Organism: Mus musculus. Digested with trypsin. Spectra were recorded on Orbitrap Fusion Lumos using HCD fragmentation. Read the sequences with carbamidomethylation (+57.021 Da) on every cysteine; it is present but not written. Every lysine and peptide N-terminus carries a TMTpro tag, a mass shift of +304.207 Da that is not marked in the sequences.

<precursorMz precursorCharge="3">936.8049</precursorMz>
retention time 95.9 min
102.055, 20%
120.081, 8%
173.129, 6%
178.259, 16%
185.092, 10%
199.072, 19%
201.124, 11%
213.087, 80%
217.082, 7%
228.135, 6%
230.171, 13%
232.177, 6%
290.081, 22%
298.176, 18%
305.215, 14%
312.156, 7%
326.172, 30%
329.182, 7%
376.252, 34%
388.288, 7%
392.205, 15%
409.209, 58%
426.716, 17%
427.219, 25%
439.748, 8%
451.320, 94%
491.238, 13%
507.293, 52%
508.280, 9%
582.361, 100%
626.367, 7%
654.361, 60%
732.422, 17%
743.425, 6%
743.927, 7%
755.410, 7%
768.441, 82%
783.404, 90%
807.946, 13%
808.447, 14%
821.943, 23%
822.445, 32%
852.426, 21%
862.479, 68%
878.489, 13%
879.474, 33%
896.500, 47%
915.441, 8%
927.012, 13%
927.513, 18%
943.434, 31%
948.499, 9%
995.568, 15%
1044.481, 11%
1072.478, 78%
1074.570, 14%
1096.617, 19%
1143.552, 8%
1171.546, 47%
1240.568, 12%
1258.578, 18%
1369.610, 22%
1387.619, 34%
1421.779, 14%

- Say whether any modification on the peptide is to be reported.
  The answer is no.

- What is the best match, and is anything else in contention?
  * AMFECEVSEPDITVQWMK | firm, 99%

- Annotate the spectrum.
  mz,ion
102.06,E immonium
120.08,F immonium
173.13,int TV-CO
185.09,int PD-CO
199.07,int SE-H2O
201.12,int TV
213.09,int PD
217.08,int SE
228.14,int VQ
290.08,int EC
305.22,tag ion
326.17,int PDI
329.18,int TVQ
376.25,b1
427.22,int PDIT
451.32,y1
507.29,b2
582.36,y2
626.37,a3
654.36,b3
755.41,a4
768.44,y3
783.40,b4
878.49,y4-H2O
879.47,y4-NH3
896.50,y4
915.44,a5
943.43,b5
995.57,y5
1044.48,a6
1072.48,b6
1096.62,y6
1143.55,a7
1171.55,b7
1240.57,b8-H2O
1258.58,b8
1369.61,b9-H2O
1387.62,b9
1421.78,y9

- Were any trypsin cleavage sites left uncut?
  The peptide contains none.

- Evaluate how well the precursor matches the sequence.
  The mass error is +3.5 ppm, as the calculated m/z is 936.8016.

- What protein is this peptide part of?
  Titin (Ttn, A2ASS6), residues 3081 to 3098.